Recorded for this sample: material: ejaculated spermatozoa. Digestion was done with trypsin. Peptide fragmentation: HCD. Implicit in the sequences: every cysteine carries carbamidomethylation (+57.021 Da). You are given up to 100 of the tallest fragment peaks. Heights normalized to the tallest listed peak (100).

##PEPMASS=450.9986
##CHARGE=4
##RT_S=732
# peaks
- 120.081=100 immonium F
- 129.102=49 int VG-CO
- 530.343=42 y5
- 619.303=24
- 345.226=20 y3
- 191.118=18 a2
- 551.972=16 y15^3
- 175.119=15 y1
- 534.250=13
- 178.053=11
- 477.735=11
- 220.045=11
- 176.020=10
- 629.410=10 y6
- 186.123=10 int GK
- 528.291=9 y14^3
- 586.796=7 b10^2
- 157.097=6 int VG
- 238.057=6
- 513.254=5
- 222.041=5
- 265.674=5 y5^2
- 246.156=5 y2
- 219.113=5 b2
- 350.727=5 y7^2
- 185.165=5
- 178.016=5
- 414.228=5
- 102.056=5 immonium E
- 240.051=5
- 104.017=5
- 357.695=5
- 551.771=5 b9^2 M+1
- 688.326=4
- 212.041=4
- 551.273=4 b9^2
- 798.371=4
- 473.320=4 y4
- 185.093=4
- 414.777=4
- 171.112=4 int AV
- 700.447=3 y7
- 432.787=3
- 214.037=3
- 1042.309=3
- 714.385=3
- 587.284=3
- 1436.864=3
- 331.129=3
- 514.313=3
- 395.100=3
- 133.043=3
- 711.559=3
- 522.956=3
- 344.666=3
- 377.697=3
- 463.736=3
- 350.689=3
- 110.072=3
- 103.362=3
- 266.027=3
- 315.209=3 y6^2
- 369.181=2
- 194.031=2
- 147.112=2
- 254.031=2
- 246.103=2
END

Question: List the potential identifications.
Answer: FAKERQPDEAVGKVAR
Est. probability: 0.99

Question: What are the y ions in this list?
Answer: y1, y2, y3, y4, y5, y6, y7, y14 and y15.